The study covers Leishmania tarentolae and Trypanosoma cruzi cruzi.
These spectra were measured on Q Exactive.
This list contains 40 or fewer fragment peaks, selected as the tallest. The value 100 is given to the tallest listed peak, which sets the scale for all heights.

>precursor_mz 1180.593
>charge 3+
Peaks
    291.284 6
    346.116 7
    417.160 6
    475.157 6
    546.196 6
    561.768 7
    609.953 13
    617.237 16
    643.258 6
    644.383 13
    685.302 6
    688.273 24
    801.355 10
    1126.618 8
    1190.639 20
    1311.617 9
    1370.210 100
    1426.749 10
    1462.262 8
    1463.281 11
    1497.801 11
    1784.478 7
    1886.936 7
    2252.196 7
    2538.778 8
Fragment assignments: no assignments
ID: no peptide assigned
Precursor neutral mass: 3538.757 Da